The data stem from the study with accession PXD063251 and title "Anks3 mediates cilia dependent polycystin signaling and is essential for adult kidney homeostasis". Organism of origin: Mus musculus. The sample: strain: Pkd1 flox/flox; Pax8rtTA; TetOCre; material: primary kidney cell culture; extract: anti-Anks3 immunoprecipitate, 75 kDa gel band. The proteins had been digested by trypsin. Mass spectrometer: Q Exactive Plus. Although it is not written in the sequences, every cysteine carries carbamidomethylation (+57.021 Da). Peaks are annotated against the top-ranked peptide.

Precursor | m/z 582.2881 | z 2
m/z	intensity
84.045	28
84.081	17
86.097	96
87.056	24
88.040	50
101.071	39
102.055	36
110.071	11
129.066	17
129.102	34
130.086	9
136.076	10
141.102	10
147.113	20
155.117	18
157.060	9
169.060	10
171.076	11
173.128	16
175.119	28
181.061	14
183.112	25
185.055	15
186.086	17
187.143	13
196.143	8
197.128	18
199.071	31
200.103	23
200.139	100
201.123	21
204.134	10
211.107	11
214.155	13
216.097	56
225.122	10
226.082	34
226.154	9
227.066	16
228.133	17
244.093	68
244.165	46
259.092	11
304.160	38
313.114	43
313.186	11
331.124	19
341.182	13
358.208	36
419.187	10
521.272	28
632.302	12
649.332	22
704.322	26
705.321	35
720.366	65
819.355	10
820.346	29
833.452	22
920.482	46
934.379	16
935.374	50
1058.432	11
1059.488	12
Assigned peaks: 84.045 -> imm. E-H2O | 84.081 -> imm. K-NH3 | 86.097 -> imm. L/I | 87.056 -> a1 | 101.071 -> imm. Q | 102.055 -> imm. E | 129.102 -> y1-H2O | 130.086 -> y1-NH3 | 136.076 -> imm. Y | 147.113 -> y1 | 173.128 -> internal SL-CO | 183.112 -> internal SL-H2O | 200.103 -> internal AQ | 201.123 -> internal SL | 216.097 -> a2 | 226.082 -> b2-H2O | 226.154 -> y2-H2O | 227.066 -> b2-NH3 | 244.093 -> b2 | 244.165 -> y2 | 313.114 -> b3-H2O | 313.186 -> internal LAQ | 331.124 -> b3 | 341.182 -> y3-NH3 | 358.208 -> y3 | 521.272 -> y4 | 632.302 -> y5-NH3 | 649.332 -> y5 | 720.366 -> y6 | 833.452 -> y7 | 920.482 -> y8
Match: NESLAQYNPK
Estimated confidence: 0.99
Calculated monoisotopic mass: 1162.5619 Da | Share of listed intensity explained: 58% | Backbone bonds with an ion: 8 of 9 | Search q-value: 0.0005 | From protein: Phosphatidylinositol 3-kinase regulatory subunit alpha (Pik3r1, P26450) | Protein's organism: Mus musculus | Neutral mass: 1162.562 Da | Order not fixed by the main ion series: N1-E2